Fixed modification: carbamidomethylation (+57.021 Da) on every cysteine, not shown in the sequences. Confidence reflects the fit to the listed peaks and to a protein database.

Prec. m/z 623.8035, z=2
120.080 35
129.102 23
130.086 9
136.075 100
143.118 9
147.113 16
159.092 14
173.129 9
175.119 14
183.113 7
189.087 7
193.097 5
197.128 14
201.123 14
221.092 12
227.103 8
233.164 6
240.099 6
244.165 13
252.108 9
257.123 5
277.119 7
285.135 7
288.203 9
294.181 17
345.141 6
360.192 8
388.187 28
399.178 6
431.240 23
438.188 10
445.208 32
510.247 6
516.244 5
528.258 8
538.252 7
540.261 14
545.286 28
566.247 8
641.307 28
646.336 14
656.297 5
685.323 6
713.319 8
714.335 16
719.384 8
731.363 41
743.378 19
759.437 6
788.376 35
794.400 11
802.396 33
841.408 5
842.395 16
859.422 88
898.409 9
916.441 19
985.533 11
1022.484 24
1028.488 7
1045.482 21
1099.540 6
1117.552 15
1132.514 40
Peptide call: [Gln->pyro-Glu]-QLYGAWNHFK
Confidence in the match: very strong, 99%
Molecular formula: C61H79N15O14
Theoretical neutral mass: 1245.5931 Da
Mass error: -0.5 ppm
Bond coverage: 8 of 9
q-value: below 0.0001
Precursor neutral mass: 1245.592 Da
Annotation:
m/z 147.11: y1
m/z 294.18: y2
m/z 431.24: y3
m/z 545.29: y4
m/z 731.36: y5
m/z 802.40: y6
m/z 859.42: y7
m/z 1022.48: y8
m/z 388.19: b3
m/z 445.21: b4
m/z 516.24: b5
m/z 129.10: y1-H2O
m/z 130.09: y1-NH3
m/z 528.26: y4-NH3
m/z 714.34: y5-NH3
m/z 842.40: y7-NH3
m/z 197.13: a2
m/z 360.19: a3
m/z 193.10: int(YG-CO)
m/z 221.09: int(YG)
m/z 252.11: int(NH)
m/z 285.14: int(HF)
m/z 399.18: int(NHF)
m/z 438.19: int(WNH)
m/z 120.08: imm(F)
m/z 136.08: imm(Y)
m/z 159.09: imm(W)

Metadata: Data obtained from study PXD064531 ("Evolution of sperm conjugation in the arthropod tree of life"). Recorded for this sample: organism: Cuerna striata; material: spermatostyles (pooled from several males); extract: SDS-PAGE gel slice, in-gel tryptic digest; fraction: gel slice 4. For digestion, trypsin was used. Instrument = Orbitrap Fusion Lumos.